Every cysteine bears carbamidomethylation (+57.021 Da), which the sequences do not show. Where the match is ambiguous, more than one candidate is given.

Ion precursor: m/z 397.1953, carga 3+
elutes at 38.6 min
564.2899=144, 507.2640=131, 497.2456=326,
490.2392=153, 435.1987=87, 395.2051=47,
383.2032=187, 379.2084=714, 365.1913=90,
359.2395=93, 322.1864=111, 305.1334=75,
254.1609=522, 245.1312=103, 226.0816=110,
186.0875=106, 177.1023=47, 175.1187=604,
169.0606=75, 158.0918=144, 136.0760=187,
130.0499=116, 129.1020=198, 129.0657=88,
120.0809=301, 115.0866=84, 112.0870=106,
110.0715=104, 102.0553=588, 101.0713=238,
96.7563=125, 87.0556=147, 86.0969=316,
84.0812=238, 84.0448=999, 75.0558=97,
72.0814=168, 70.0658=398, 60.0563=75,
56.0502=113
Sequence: RPENEGQGFR, confident
Mods: none
Order not fixed by the main ion series: R1-P2
Ion assignments: 70.0658 -> imm. P, 84.0448 -> imm. E-18, 87.0556 -> imm. N, 101.0713 -> imm. Q, 102.0553 -> imm. E, 112.0870 -> imm. R-17, 120.0809 -> imm. F, 158.0918 -> y1-17, 175.1187 -> y1, 186.0875 -> internal-GQ, 254.1609 -> b2, 305.1334 -> b5-17^2, 322.1864 -> y2, 365.1913 -> b3-18, 379.2084 -> y3, 383.2032 -> b3, 490.2392 -> y4-17, 497.2456 -> b4, 507.2640 -> y4, 564.2899 -> y5

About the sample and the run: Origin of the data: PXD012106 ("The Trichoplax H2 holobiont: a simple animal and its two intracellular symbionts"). Taxonomy: Trichoplax sp. H2. The sample: material: whole animals. Cleaved with trypsin. Instrument = Q Exactive; fragmentation = HCD.